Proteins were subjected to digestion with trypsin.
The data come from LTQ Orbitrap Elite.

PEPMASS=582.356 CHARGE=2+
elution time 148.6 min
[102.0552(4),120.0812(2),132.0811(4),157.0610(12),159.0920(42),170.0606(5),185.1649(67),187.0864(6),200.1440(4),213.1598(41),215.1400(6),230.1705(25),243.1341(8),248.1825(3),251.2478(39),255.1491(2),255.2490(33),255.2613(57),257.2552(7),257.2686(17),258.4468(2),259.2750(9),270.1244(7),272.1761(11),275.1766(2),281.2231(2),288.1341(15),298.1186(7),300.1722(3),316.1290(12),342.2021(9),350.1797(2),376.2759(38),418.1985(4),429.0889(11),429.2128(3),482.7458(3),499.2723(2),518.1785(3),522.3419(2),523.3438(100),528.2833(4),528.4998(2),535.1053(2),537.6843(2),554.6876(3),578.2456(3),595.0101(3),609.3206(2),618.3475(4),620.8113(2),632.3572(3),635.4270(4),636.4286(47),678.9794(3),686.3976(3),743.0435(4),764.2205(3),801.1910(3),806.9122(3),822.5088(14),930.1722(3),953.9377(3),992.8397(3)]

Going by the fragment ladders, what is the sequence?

For the precursor at m/z 582.356 in charge state 2+, the neutral mass is 1162.697 Da.

The y series is read from the C-terminus and starts from water plus a proton (19.018):
y1 376.2759: +357.2581 = K(+229.16)
y2 523.3438: +147.0679 = F
y3 636.4286: +113.0848 = L/I
y4 822.5088: +186.0802 = W
The last y ion falls 341.20 short of MH+, which corresponds to an unassigned stretch

For the b series, read from the N-terminus and start from a proton (1.007):
b2 213.1598: +212.1525 = a mass that would fit L/I + V
b3 342.2021: +129.0423 = E
b4 528.2833: +186.0812 = W
Final b -> MH+ less water: 617.41 = an unassigned stretch

Reading, N- to C-terminus: (212.1525 Da)EWLFK(tmt) (unresolved stretches are given as masses). L stands for leucine or isoleucine, which have the same mass.

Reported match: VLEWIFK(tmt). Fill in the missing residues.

VL weighs 212.152, for the gap of 212.1525.
Its calculated mass is 1162.695 Da, and the precursor gives 1162.697.

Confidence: 95%
Explained peaks: {"immonium E": 102.0552, "immonium F": 120.0812, "immonium W": 159.0920, "a2": 185.1649, "b2": 213.1598, "internal-LE-CO": 215.1400, "tag ion": 230.1705, "internal-LE": 243.1341, "internal-WI-CO": 272.1761, "internal-EW-CO": 288.1341, "internal-EW-H2O": 298.1186, "internal-WI": 300.1722, "internal-EW": 316.1290, "b3": 342.2021, "y1": 376.2759, "internal-LEW": 429.2128, "y2": 523.3438, "b4": 528.2833, "y3": 636.4286, "y4": 822.5088}